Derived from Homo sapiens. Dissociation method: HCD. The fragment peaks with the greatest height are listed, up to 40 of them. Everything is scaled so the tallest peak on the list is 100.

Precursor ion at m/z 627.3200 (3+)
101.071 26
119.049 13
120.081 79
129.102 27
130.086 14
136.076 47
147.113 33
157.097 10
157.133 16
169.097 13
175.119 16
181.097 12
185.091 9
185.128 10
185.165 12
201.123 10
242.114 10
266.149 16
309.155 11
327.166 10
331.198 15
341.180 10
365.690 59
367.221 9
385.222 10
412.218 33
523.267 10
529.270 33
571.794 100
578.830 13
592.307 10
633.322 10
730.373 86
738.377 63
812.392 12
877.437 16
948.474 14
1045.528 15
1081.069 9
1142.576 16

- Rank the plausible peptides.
  SPGVAPTQPPAFPTSNPSK - 99%

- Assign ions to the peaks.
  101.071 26 imm(Q)
119.049 13 unassigned
120.081 79 imm(F)
129.102 27 y1-H2O
130.086 14 y1-NH3
136.076 47 unassigned
147.113 33 y1
157.097 10 a2
157.133 16 unassigned
169.097 13 internal-AP
175.119 16 unassigned
181.097 12 unassigned
185.091 9 b2
185.128 10 unassigned
185.165 12 unassigned
201.123 10 unassigned
242.114 10 b3
266.149 16 internal-PPA
309.155 11 internal-PTQ-H2O
327.166 10 internal-PTQ
331.198 15 y3
341.180 10 b4
365.690 59 y7^2+
367.221 9 unassigned
385.222 10 unassigned
412.218 33 b5
523.267 10 y10^2+
529.270 33 unassigned
571.794 100 y11^2+
578.830 13 unassigned
592.307 10 b7-H2O
633.322 10 y6
730.373 86 y7
738.377 63 b8
812.392 12 unassigned
877.437 16 y8
948.474 14 y9
1045.528 15 y10
1081.069 9 unassigned
1142.576 16 y11

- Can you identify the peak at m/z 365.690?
  m/z 365.690 represents y7^2+, namely the last 7 residues (PTSNPSK), charge 2+.

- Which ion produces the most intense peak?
  The annotation at m/z 571.794 is y11^2+, which stands for the last 11 residues (PPAFPTSNPSK), charge 2+.

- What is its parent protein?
  Synaptopodin-2 (SYNPO2, Q9UMS6), residues 781 to 799.